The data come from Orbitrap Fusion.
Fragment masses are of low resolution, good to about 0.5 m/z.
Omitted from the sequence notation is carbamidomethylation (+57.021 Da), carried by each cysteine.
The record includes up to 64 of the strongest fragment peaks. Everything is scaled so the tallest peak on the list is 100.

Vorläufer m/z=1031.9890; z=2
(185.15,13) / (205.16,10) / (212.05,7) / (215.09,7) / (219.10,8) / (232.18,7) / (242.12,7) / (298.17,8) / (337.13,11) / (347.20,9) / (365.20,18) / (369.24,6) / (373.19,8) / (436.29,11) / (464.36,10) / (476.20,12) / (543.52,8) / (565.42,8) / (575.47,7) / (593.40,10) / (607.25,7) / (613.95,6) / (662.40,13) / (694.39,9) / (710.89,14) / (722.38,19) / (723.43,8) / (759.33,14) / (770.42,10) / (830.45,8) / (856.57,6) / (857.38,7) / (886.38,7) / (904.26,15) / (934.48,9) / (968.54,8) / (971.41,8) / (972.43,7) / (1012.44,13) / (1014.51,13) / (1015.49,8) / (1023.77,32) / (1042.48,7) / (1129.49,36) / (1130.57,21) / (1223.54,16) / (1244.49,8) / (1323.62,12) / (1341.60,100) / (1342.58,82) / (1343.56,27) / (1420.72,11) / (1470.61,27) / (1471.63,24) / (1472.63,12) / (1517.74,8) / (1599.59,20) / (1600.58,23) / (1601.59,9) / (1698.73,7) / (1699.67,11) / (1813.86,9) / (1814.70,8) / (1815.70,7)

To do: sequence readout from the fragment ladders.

Neutral precursor mass: 2061.963 Da, from m/z 1031.9890 at charge 2+.

The y-ion series, read from the C-terminus, with a start of 19.018 (water plus a proton):
y 185.15: +166.13 = a gap of unknown composition
y 373.19: +188.04 = maybe G + M, or S + T; order not shown
y 770.42: +397.23 = a gap of unknown composition
y 857.38: +86.96 = S
y 971.41: +114.03 = N
y 1042.48: +71.07 = A
y 1129.49: +87.01 = S
y 1244.49: +115.00 = D
y 1341.60: +97.11 = P
y 1470.61: +129.01 = E
y 1599.59: +128.98 = E
y 1698.73: +99.14 = V
y 1813.86: +115.13 = D
Beyond the last y ion, up to the whole peptide (MH+): 249.11 = a gap of unknown composition

b series from the N-terminal end, starting value H+ (1.007):
b 365.20: +364.19 = a gap of unknown composition
b 464.36: +99.16 = V
b 593.40: +129.04 = E
b 722.38: +128.98 = E
b 934.48: +212.10 = maybe D + P, or L/I + V; order not shown

Combined: {249.11}DVEEPDSANS{397.23}{188.04}{166.13}. These steps give only the mass of each gap.

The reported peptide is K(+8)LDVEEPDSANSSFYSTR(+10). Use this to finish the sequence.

The gap of 249.11 is K(+8)L, calculated 249.193.
The gap of 397.23 is SFY, calculated 397.164.
The gap of 188.04 is ST, calculated 188.080.
The gap of 166.13 is R(+10), calculated 166.109.
Calculated mass 2061.961 Da; observed 2061.963 Da.

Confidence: high, 99%
Peaks accounted for:
y1 185.15
b2-H2O 232.18
a3 337.13
b3-H2O 347.20
b3 365.20
y3 373.19
a4 436.29
b4 464.36
y10^2 or a5 565.42
b5-H2O 575.47
b5 593.40
y11-H2O^2 613.95
y12-H2O^2 662.40
a6 694.39
b6 722.38
b6 iso1 723.43
y6 770.42
y7 857.38
b8 934.48
y8 971.41
parent-NH3^2 1023.77
y9 1042.48
y10 1129.49
y10 iso1 1130.57
y11 1244.49
y12-H2O 1323.62
y12 1341.60
y12 iso1 1342.58
y13 1470.61
y13 iso1 1471.63
y14 1599.59
y14 iso1 1600.58
y15 1698.73
y16 1813.86
y16 iso1 1814.70